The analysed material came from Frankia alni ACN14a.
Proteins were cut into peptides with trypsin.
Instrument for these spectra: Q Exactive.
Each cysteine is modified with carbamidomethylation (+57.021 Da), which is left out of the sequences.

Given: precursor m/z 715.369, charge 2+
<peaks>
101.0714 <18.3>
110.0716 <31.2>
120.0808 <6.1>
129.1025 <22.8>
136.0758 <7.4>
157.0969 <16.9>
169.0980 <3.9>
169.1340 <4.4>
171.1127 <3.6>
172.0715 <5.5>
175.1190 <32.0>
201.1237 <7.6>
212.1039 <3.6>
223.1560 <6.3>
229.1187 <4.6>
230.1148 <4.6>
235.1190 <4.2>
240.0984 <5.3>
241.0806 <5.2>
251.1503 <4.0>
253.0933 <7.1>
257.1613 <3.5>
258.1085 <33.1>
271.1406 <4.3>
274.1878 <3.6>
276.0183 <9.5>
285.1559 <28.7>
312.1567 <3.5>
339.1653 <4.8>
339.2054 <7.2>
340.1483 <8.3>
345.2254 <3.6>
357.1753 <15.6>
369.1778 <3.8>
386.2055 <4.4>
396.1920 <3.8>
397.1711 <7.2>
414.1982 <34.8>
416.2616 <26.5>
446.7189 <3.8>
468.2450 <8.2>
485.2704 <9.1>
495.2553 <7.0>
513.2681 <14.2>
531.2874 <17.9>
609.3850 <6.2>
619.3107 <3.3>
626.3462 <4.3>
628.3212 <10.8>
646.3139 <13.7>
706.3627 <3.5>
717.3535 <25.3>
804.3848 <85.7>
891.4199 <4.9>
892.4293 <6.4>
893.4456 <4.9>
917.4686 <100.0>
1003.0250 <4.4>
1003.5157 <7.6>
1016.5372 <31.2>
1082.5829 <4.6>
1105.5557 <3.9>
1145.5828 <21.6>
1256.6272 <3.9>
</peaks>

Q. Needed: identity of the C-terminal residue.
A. Arginine, R.

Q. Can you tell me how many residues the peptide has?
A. Number of residues: 14.

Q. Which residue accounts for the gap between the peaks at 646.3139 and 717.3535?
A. The gap is 71.0396, which matches alanine (A), residue mass 71.0371.

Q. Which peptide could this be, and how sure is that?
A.
* GVQEVISADDAAVR (high)

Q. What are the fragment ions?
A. 917.4686 [y9], 804.3848 [y8], 414.1982 [b4], 258.1085 [internal-QE], 175.1190 [y1], 1016.5372 [y10], 285.1559 [b3], 416.2616 [y4], 717.3535 [y7], 129.1025 [a2], 1145.5828 [y11], 101.0714 [Q immonium], 531.2874 [y5], 157.0969 [b2], 357.1753 [internal-VQE], 513.2681 [b5], 646.3139 [y6], 628.3212 [y12-H2O++], 485.2704 [a5], 201.1237 [internal-IS], 397.1711 [b4-NH3], 495.2553 [b5-H2O], 240.0984 [internal-QE-H2O], 339.1653 [internal-VQE-H2O], 230.1148 [internal-QE-CO], 229.1187 [internal-EV], 386.2055 [a4], 626.3462 [b6], 396.1920 [b4-H2O], 171.1127 [internal-AV], 345.2254 [y3], 274.1878 [y2], 257.1613 [a3], 706.3627 [p-H2O++]